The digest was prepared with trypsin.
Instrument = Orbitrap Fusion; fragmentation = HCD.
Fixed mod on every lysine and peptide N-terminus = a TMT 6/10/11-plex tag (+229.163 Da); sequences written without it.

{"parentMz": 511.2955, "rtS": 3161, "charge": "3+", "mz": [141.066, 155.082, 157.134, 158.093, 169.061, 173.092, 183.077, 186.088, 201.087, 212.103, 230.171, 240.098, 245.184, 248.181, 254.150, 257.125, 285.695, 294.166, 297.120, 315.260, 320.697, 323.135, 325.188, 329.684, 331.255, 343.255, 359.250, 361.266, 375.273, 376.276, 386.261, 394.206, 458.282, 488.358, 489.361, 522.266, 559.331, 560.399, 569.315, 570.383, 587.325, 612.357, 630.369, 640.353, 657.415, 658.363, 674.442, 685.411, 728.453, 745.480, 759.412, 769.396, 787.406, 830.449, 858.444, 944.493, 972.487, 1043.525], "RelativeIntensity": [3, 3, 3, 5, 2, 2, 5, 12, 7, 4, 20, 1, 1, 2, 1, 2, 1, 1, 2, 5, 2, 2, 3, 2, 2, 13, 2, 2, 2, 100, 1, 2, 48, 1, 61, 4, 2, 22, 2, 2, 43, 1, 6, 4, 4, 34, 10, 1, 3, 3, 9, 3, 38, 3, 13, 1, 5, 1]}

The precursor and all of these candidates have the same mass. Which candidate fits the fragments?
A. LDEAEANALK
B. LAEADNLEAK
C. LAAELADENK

LDEAEANALK (A). Totals of matched b and y ions: 14 for A, 2 for B and 2 for C.

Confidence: almost certain
What each peak is:
internal-AN-28 158.093
internal-EA-28 173.092
internal-EA-18 183.077
internal-AN 186.088
internal-EA 201.087
whole tag 230.171
y2^2 245.184
internal-ANA 257.125
a1 315.260
b1 343.255
y1-17 359.250
y1 376.276
b2 458.282
y2 489.361
a3 559.331
y3 560.399
b3-18 569.315
b3 587.325
a4 630.369
b4-18 640.353
y4-17 657.415
b4 658.363
y4 674.442
y5-17 728.453
y5 745.480
a5 759.412
b5-18 769.396
b5 787.406
a6 830.449
b6 858.444
a7 944.493
b7 972.487
b8 1043.525